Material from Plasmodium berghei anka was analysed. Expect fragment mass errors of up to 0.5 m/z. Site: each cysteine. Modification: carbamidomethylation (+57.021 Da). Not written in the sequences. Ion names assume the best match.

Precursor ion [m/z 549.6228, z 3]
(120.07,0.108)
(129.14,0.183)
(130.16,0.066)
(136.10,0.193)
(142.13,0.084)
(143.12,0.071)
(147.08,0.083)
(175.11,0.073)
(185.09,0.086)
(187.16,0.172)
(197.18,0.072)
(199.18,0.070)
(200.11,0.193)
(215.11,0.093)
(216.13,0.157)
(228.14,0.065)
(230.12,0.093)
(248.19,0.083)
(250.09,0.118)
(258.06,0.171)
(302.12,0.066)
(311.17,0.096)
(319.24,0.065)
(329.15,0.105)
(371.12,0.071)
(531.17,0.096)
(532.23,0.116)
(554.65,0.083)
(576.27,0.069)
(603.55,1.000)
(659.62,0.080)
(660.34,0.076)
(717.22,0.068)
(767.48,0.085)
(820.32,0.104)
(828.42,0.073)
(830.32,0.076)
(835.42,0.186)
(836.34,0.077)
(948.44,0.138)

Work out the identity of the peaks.
  175.11 y1+
  187.16 a2+
  197.18 b2-H2O+
  215.11 b2+
  311.17 b3-H2O+
  329.15 b3+
  554.65 y8++
  576.27 y4+
  603.55 y9++
  659.62 y10++
  717.22 y11++
  767.48 y12++
  835.42 y6+
  836.34 y6+ isotope
  948.44 y7+

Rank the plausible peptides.
ITNLPCICVLCKR
Estimated confidence: secure

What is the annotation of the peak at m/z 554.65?
m/z 554.65 represents y8++, namely the last 8 residues (CICVLCKR), charge 2+.

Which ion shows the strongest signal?
m/z 603.55 is y9++: the last 9 residues (PCICVLCKR), charge 2+.

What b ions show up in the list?
b2 and b3.